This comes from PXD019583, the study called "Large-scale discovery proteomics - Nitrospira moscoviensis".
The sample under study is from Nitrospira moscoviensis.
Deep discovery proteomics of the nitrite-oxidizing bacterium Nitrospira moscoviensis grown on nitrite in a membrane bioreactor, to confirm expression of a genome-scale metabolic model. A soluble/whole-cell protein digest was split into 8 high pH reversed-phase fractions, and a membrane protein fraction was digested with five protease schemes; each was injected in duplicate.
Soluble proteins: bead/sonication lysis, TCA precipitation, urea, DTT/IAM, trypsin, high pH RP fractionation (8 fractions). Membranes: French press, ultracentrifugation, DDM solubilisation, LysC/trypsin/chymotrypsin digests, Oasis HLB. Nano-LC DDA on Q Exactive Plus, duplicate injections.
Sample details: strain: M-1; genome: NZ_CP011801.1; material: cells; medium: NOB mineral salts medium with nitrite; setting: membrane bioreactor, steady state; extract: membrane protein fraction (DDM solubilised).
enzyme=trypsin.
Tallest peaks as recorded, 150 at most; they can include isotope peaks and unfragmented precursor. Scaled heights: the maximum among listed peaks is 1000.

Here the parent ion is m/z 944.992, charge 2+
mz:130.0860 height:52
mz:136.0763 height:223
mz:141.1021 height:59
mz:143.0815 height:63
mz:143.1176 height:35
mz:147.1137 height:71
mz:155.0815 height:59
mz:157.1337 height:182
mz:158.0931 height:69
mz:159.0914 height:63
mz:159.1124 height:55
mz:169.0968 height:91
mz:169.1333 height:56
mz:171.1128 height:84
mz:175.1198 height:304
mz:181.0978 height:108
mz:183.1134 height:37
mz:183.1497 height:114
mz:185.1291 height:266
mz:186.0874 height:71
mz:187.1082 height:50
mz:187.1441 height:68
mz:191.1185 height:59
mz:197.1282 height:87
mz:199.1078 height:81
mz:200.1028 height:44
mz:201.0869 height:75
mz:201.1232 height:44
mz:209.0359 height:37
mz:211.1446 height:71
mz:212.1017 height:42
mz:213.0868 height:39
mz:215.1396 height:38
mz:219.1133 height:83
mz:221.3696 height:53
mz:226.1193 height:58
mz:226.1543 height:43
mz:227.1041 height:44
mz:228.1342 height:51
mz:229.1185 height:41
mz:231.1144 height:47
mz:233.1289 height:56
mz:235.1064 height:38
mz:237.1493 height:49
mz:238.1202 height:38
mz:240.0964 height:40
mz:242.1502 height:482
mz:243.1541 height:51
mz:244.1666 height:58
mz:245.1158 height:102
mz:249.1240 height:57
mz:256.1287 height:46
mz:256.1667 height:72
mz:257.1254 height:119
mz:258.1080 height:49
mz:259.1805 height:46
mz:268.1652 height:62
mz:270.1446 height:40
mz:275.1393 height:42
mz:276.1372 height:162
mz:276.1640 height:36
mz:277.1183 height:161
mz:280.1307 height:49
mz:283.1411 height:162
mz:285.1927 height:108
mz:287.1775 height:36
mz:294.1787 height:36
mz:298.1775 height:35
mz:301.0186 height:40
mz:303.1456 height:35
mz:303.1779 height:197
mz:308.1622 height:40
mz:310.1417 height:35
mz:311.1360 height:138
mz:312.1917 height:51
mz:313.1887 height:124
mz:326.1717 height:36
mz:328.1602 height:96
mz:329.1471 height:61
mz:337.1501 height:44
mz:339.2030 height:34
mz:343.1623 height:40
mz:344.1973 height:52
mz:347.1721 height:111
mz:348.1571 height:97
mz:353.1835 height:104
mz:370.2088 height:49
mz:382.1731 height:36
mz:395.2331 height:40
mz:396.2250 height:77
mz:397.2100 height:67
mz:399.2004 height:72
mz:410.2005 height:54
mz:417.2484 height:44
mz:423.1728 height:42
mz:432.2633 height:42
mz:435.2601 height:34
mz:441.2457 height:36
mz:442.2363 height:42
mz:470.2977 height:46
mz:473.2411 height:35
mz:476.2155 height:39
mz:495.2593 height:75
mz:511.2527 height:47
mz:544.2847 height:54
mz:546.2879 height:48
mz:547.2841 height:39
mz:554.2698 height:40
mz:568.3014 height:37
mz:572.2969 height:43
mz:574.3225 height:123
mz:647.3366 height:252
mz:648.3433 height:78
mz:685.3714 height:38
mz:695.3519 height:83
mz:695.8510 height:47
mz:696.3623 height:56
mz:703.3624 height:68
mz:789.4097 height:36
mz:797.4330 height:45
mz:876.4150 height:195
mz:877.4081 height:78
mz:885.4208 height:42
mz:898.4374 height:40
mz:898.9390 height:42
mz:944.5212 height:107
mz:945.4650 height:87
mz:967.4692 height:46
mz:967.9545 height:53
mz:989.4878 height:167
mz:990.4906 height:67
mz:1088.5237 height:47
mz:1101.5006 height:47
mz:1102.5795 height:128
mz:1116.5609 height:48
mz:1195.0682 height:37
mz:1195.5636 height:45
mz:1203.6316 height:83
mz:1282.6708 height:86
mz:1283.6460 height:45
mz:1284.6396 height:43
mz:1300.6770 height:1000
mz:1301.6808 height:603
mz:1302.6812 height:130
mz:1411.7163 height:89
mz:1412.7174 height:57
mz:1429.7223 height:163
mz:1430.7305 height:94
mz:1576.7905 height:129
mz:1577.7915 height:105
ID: ALGAFEPTLINDTELER - 99%
Matched intensity: 51%; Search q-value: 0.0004; Protein: Putative Outer membrane efflux protein (NITMOv2_4293, A0A0K2GI97); Protein's organism: Nitrospira moscoviensis; Residues the ladder does not order: A1-L2, N11-D12, L15-E16
Ion assignments:
y1	175.1198
y3	417.2484
y4	546.2879
y5	647.3366
y7	876.4150
y8	989.4878
y9	1102.5795
y10	1203.6316
y11	1300.6770
y12	1429.7223
y13	1576.7905
b2	185.1291
b3	242.1502
b4	313.1887
y1-17	158.0931
y11-18	1282.6708
y11-17	1283.6460
y12-18	1411.7163
a2	157.1337
a4	285.1927
int LG-28	143.1176
int LG	171.1128
int PT-18	181.0978
int TL-28	187.1441
int AF-28	191.1185
int TL-18	197.1282
int PT	199.1078
int TL	215.1396
int AF	219.1133
int EP	227.1041
int IN	228.1342
int FE-28	249.1240
int GAF	276.1372
int FE	277.1183
int PTL	312.1917
int IND	343.1623
int AFE	348.1571
b3 13C	243.1541
y5 13C	648.3433
y8 13C	990.4906
y11-17 13C	1284.6396
y11 13C	1301.6808
y11 13C2	1302.6812
y12-18 13C	1412.7174
y12 13C	1430.7305
y13 13C	1577.7915